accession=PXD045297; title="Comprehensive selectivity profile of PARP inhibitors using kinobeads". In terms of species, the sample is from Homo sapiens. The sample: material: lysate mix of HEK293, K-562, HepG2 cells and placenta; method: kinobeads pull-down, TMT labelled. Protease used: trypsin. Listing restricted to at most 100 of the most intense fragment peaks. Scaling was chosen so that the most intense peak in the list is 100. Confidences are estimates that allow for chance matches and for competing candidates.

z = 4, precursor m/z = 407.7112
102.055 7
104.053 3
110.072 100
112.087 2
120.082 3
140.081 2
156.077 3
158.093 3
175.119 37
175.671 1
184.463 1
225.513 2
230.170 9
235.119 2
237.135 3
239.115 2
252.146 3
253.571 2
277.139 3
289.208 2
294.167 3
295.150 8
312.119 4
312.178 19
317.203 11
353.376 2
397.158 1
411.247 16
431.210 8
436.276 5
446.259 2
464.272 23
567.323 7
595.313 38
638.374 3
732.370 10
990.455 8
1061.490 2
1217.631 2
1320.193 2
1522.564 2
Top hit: [+229.1629]-SFMHEEAGVVHR (very strong)
Mods: a TMT 6/10/11-plex tag on the N-terminus | Molecular formula: C68[13C]4H111N20[15N]O20S | Explained intensity: 89% | Cleavages seen: 10 of 11 | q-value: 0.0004 | Taxon: Homo sapiens | Measured neutral mass: 1626.816 Da | Order taken from the database: G8-V9
Fragment annotation: imm(E) = 102.055, imm(M) = 104.053, imm(H) = 110.072, imm(R-NH3) = 112.087, imm(F) = 120.082, y1-NH3 = 158.093, y1 = 175.119, tag ion = 230.170, VH internal = 237.135, a1 = 289.208, y2-H2O = 294.167, y2-NH3 = 295.150, y2 = 312.178, b1 = 317.203, y3 = 411.247, b5^2+ = 431.210, a2 = 436.276, b2-H2O = 446.259, b2 = 464.272, b3 = 595.313, y6 = 638.374, b4 = 732.370, b6 = 990.455, b7 = 1061.490